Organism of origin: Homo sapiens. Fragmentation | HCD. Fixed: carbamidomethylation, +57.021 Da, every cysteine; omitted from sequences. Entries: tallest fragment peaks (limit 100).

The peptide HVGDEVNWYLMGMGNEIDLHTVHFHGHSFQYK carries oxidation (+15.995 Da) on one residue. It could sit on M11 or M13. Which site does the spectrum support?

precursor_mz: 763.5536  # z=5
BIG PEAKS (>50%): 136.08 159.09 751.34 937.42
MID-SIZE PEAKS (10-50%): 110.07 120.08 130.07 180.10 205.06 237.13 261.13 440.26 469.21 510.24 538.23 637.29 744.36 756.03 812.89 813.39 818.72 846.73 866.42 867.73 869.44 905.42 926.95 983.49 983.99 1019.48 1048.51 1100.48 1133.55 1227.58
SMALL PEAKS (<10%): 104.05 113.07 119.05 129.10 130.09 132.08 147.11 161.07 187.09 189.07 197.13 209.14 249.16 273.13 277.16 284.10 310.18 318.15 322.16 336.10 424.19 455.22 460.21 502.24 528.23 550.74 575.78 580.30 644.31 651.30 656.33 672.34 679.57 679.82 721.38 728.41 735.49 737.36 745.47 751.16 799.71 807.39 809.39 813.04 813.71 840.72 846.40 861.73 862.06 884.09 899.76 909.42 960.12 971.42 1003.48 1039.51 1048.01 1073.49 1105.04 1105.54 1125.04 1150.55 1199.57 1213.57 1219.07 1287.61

y20^3 at 799.71, y21^3 at 818.72 and y21^2 at 1227.58 will fit M11 but will not fit M13. The answer is M11, corresponding to HVGDEVNWYLM(ox)GMGNEIDLHTVHFHGHSFQYK.

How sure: 0.95
Alternatives: HVGDEVNWYLMGM(ox)GNEIDLHTVHFHGHSFQYK (0.05)
Assigned peaks for the leading candidate: y1 (147.11); y2 (310.18); y5 (672.34); y6 (809.39); y7 (866.42); y8 (1003.48); y8^2 (502.24); y9 (1150.55); y9^2 (575.78); y10 (1287.61); y10^2 (644.31); y12^2 (744.36); y13^2 (812.89); y14^2 (869.44); y15^2 (926.95); y16^2 (983.49); y17^2 (1048.01); y18^2 (1105.04); y19^2 (1133.55); y19^3 (756.03); y20^3 (799.71); y21^2 (1227.58); y21^3 (818.72); y22^3 (867.73); y23^3 (905.42); b2 (237.13); b5 (538.23); b6 (637.29); b7 (751.34); b8 (937.42); b8^2 (469.21); b9 (1100.48); b9^2 (550.74); b10 (1213.57); y1-H2O (129.10); y1-NH3 (130.09); y17-NH3^2 (1039.51); y19-NH3^2 (1125.04); y21-NH3^2 (1219.07); b8-H2O^2 (460.21); a2 (209.14); a8 (909.42); int GM-CO (161.07); int GM (189.07); int M(ox)G (205.06); int YL-CO (249.16); int LM(ox) (261.13); int YL (277.16); int LM(ox)G (318.15); int M(ox)GM (336.10); int YLM(ox) (424.19); M immonium (104.05); H immonium (110.07); F immonium (120.08); Y immonium (136.08); W immonium (159.09); y13^2 M+1 (813.39); y16^2 M+1 (983.99); y17^2 M+1 (1048.51); y18^2 M+1 (1105.54)